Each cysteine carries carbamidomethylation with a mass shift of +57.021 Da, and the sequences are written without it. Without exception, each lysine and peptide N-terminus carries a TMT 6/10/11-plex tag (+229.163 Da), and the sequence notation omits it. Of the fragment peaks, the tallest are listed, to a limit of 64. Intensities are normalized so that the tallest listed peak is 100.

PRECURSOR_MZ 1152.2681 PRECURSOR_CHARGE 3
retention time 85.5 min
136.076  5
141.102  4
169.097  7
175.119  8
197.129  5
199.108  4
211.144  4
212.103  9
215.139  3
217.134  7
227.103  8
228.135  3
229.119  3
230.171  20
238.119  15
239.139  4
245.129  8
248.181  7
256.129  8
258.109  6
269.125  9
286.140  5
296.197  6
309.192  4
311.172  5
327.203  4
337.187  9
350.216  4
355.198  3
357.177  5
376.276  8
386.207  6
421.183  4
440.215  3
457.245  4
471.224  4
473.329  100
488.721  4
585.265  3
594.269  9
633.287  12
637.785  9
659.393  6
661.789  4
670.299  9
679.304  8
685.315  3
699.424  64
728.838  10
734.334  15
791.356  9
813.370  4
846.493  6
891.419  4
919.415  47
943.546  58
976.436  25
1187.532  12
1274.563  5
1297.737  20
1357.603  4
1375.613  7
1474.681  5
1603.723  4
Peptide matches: {"DCQTGQGPNSTVEGAVITLPASVPFPEPK": 0.99}
Mods: only the fixed ones; Formula: C146[13C]8H246N36[15N]2O49S; Share of listed intensity explained: 80%; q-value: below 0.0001; Order not fixed by the main ion series: D1-Q3, P8-N9, G14-L19, P20-V23, P26-E27
Interpreted peaks:
136.076  5 ?
141.102  4 internal PA-CO
169.097  7 internal PA
175.119  8 ?
197.129  5 internal VP
199.108  4 internal PE-CO
211.144  4 internal LP
212.103  9 internal PN
215.139  3 internal IT
217.134  7 internal PF-CO
227.103  8 internal PE
228.135  3 internal GAV
229.119  3 internal VE
230.171  20 cleaved tag
238.119  15 internal PAS-H2O
239.139  4 ?
245.129  8 internal PF
248.181  7 ?
256.129  8 internal PAS
258.109  6 internal EGA
269.125  9 internal GPN
286.140  5 internal VEG
296.197  6 ?
309.192  4 ?
311.172  5 ?
327.203  4 ?
337.187  9 ?
350.216  4 y(4)++
355.198  3 internal PASV
357.177  5 internal VEGA
376.276  8 y(1)+
386.207  6 ?
421.183  4 ?
440.215  3 ?
457.245  4 ?
471.224  4 internal PFPE
473.329  100 y(2)+
488.721  4 ?
585.265  3 ?
594.269  9 ?
633.287  12 b(3)+
637.785  9 ?
659.393  6 ?
661.789  4 ?
670.299  9 ?
679.304  8 ?
685.315  3 ?
699.424  64 y(4)+
728.838  10 ?
734.334  15 b(4)+
791.356  9 b(5)+
813.370  4 ?
846.493  6 y(5)+
891.419  4 a(6)+
919.415  47 b(6)+
943.546  58 y(6)+
976.436  25 b(7)+
1187.532  12 b(9)+
1274.563  5 b(10)+
1297.737  20 y(10)+
1357.603  4 b(11)-H2O+
1375.613  7 b(11)+
1474.681  5 b(12)+
1603.723  4 b(13)+

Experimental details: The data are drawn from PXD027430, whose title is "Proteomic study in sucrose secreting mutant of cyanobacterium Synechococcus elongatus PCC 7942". The sample was obtained from Synechococcus elongatus PCC 7942 = FACHB-805. Recorded for this sample: strain: PCC 7942. Cleaved with trypsin. Mass spectrometer used: Q Exactive HF.